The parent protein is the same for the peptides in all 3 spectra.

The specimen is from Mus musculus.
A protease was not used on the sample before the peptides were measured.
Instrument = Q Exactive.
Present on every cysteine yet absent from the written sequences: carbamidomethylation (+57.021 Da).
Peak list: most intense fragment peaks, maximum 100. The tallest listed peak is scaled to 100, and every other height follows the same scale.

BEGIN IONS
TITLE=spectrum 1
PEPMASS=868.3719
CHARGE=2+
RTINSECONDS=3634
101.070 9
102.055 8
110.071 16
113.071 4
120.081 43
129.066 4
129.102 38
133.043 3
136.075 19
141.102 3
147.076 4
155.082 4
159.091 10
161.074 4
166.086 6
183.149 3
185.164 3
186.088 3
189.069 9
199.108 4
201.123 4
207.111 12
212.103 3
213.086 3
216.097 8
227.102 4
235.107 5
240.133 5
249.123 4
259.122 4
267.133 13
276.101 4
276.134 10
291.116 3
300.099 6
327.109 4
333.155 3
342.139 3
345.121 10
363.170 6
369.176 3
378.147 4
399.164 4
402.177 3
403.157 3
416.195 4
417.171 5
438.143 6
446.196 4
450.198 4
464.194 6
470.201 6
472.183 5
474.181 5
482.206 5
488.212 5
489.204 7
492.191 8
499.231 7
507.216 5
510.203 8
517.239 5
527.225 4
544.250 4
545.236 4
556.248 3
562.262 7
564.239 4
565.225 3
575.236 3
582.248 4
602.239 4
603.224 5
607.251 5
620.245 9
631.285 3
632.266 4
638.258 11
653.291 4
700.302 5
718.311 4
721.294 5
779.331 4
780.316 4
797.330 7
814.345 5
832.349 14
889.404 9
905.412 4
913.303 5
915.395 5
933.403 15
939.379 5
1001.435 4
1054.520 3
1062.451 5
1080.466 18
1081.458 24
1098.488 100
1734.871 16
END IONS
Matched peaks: 166.09 is y1 +F; 267.13 is y2 +T; 582.25 is y6; 653.29 is y7 +A; 797.33 is y9 +GS; 1001.44 is y11 +GF; 1098.49 is y12 +P; 189.07 is b2 +GM; 276.10 is b3 +S; 510.20 is b5 +SF; 638.26 is b6 +Q; 249.12 is y2-H2O; 363.17 is y3-H2O; 450.20 is y4-H2O; 507.22 is y5-H2O; 564.24 is y6-H2O; 565.23 is y6-NH3; 779.33 is y9-H2O; 780.32 is y9-NH3; 1080.47 is y12-H2O; 1081.46 is y12-NH3; 345.12 is b4-H2O; 492.19 is b5-H2O; 620.25 is b6-H2O; 161.07 is a2; 482.21 is a5; 129.07 is int. AG; 155.08 is int. PG; 186.09 is int. AGG; 207.11 is int. SF-CO; 216.10 is int. NT; 235.11 is int. SF; 276.13 is int. FQ; 517.24 is int. PGFGSA; 101.07 is Imm-Q; 120.08 is Imm-F
First choice: GMSSFQPGFGSAGGSNTF
Certainty: 99%

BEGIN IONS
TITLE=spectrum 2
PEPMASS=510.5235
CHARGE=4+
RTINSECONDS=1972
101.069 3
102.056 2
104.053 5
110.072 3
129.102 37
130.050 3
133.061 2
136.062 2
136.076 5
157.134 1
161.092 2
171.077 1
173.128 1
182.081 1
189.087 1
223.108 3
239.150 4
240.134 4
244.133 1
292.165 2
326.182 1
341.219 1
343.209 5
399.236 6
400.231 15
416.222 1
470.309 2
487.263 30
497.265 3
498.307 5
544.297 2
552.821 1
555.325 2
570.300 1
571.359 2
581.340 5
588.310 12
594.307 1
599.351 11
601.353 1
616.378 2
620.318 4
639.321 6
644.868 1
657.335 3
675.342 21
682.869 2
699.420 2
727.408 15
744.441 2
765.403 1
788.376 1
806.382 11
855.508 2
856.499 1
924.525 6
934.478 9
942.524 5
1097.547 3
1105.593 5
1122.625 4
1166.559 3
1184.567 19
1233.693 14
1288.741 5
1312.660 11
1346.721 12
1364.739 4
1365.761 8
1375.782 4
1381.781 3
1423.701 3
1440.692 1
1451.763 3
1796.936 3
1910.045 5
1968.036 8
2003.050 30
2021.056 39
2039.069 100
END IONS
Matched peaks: 343.21 is y3 +PRA; 400.23 is y4 +G; 487.26 is y5 +S; 244.13 is y5^2; 588.31 is y6 +T; 675.34 is y7 +S; 806.38 is y8 +M; 934.48 is y9 +K; 1097.55 is y10 +Y; 1184.57 is y11 +S; 1312.66 is y12 +K; 1796.94 is y16; 1910.05 is y17 +I; 130.05 is b1 +[Acetyl]-S; 399.24 is b3 +IR; 498.31 is b4 +V; 599.35 is b5 +T; 727.41 is b6 +Q; 855.51 is b7 +K; 942.52 is b8 +S; 1105.59 is b9 +Y; 1233.69 is b10 +K; 1364.74 is b11 +M; 682.87 is b11^2; 1451.76 is b12 +S; 326.18 is y3-NH3; 570.30 is y6-H2O; 657.34 is y7-H2O; 788.38 is y8-H2O; 1166.56 is y11-H2O; 1423.70 is y13-NH3; 581.34 is b5-H2O; 924.53 is b8-H2O; 544.30 is b9-H2O^2; 1346.72 is b11-H2O; 102.06 is a1; 470.31 is a4; 571.36 is a5; 699.42 is a6; 2039.07 is p; 161.09 is int. ST-CO; 171.08 is int. ST-H2O; 189.09 is int. ST; 292.17 is int. YK; 104.05 is Imm-M; 136.08 is Imm-Y
First choice: [Acetyl]-SIRVTQKSYKMSTSGPRA
Certainty: 99%

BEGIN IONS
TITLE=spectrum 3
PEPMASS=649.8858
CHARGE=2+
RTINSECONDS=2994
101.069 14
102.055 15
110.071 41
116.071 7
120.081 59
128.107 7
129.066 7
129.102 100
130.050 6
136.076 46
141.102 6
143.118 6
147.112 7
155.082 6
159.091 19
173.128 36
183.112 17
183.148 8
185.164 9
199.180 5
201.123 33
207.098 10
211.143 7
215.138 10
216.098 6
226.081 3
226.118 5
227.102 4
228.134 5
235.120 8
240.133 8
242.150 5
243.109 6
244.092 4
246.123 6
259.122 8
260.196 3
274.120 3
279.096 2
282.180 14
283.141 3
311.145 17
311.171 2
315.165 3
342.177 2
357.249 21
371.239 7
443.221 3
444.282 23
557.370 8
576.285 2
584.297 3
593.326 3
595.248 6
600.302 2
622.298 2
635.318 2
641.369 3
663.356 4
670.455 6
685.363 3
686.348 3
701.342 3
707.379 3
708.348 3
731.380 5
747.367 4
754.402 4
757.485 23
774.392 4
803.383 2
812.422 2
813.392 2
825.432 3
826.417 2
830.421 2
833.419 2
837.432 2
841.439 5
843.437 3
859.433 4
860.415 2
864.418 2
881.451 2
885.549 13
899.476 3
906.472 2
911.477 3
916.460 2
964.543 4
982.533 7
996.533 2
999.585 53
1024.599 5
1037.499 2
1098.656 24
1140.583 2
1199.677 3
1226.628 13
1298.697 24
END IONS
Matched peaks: 147.11 is y1 +K; 260.20 is y2 +L; 357.25 is y3 +P; 444.28 is y4 +S; 557.37 is y5 +L; 670.46 is y6 +L; 757.49 is y7 +S; 885.55 is y8 +Q; 999.59 is y9 +N; 1098.66 is y10 +V; 1199.68 is y11 +T; 201.12 is b2 +VT; 129.10 is y1-H2O; 183.11 is b2-H2O; 282.18 is b3-H2O; 173.13 is a2; 641.37 is p-NH3^2; 315.17 is int. TVN; 342.18 is int. VNQ
First choice: VTVNQSLLSPLK
Certainty: 99%

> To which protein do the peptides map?
Keratin, type II cytoskeletal 8 (Krt8, P11679).

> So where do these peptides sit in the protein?
SIRVTQKSYKMSTSGPRA (2-19), VTVNQSLLSPLK (72-83), GMSSFQPGFGSAGGSNTF (444-461).

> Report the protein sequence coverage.
They cover 48 of 490 residues (10%).